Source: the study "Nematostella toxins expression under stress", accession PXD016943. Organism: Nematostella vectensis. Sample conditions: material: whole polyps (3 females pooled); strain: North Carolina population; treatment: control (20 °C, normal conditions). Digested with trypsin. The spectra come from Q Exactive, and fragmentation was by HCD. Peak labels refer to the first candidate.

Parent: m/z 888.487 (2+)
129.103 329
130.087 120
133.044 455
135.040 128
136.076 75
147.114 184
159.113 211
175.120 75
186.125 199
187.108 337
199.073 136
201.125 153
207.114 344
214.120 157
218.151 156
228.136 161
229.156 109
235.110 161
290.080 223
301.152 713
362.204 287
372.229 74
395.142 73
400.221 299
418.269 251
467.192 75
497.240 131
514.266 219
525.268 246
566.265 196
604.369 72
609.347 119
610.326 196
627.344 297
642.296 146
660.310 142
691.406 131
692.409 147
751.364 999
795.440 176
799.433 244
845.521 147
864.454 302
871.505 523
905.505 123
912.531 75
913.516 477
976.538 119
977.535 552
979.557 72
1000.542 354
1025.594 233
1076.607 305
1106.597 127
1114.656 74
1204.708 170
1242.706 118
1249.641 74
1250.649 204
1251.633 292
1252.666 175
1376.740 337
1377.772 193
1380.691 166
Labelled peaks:
m/z 147.114: y1
m/z 362.204: y4
m/z 525.268: y5
m/z 751.364: y7
m/z 864.454: y8
m/z 977.535: y9
m/z 1076.607: y10
m/z 1204.708: y11
m/z 1376.740: y13
m/z 795.440: y15(2+)
m/z 187.108: b2
m/z 301.152: b3
m/z 400.221: b4
m/z 799.433: b8
m/z 1025.594: b10
m/z 129.103: y1-H2O
m/z 130.087: y1-NH3
m/z 159.113: a2
m/z 186.125: internal VN-CO
m/z 214.120: internal VN
m/z 136.076: immonium Y
Best match: SVNVGDKVLLPEYGGTK - 99%
Mods: none; Molecular formula: C79H130N20O26; Calculated mass: 1774.9465 Da; Share of listed intensity explained: 46%; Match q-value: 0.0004; Protein: 10 kDa heat shock protein, mitochondrial (NEMVEDRAFT_v1g178050, A7RHS8); Organism: Nematostella vectensis; Cleavage: one end was not made by the enzyme